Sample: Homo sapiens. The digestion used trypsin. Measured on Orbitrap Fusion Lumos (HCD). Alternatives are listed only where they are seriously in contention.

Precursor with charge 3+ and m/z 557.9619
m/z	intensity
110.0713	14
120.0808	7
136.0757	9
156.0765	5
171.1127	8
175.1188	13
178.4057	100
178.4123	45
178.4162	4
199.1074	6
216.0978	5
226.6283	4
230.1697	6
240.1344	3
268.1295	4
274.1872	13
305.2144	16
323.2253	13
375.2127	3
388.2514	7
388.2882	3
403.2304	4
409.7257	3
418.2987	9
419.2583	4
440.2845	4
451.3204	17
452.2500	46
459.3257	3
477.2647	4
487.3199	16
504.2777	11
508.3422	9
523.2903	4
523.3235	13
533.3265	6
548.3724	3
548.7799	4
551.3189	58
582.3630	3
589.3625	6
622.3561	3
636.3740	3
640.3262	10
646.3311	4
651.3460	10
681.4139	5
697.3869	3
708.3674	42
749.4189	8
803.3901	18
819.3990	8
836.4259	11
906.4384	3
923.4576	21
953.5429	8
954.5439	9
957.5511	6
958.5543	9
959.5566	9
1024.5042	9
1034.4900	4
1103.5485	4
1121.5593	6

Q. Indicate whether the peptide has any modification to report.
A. Yes, modified as follows: a TMTpro tag on the N-terminus and oxidation on M1.

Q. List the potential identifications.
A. (tmtpro)-M(ox)VPTSQGFTEVR - very high

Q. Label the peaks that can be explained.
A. 120.08 is imm. F, 175.12 is y1, 274.19 is y2, 305.21 is whole tag, 403.23 is y3, 452.25 is b1, 487.32 is b2-64, 504.28 is y4, 523.32 is a2, 551.32 is b2, 651.35 is y5, 708.37 is y6, 749.42 is b4, 819.40 is y7-17, 836.43 is y7, 906.44 is y8-17, 923.46 is y8, 1024.50 is y9, 1103.55 is y10-18, 1121.56 is y10

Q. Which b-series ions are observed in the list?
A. b1, b2 and b4.